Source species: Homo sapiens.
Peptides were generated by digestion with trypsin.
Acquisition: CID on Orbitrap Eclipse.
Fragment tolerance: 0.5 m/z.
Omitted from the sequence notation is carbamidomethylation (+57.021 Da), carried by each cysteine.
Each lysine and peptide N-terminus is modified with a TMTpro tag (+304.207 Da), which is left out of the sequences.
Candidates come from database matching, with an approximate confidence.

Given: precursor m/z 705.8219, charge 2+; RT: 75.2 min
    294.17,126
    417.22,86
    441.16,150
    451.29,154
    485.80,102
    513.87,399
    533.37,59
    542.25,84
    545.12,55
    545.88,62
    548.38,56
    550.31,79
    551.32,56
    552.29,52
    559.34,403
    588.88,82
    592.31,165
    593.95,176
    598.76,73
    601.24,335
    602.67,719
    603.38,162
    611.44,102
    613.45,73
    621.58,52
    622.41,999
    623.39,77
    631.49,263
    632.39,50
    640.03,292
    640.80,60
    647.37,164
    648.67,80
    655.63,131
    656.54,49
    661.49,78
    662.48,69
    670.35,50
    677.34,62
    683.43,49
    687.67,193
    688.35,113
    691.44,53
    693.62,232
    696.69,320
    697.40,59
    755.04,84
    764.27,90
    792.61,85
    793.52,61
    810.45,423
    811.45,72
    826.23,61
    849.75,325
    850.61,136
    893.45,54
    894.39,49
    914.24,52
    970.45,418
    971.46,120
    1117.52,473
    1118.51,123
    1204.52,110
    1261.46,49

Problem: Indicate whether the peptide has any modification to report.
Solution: Negative.

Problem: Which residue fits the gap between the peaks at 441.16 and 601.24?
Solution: Observed difference: 160.08. Matching residue: cysteine (C) with carbamidomethylation. Residue mass: 160.03.

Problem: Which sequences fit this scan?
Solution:
1. DLNYCFSGM [0.99]

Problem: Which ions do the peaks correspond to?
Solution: 294.17 (y3); 441.16 (y4); 533.37 (b2); 601.24 (y5); 647.37 (b3); 696.69 (parent-H2O 2+); 764.27 (y6); 810.45 (b4); 811.45 (b4 isotope); 970.45 (b5); 971.46 (b5 isotope); 1117.52 (b6); 1118.51 (b6 isotope); 1204.52 (b7); 1261.46 (b8)

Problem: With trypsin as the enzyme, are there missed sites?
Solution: No, none.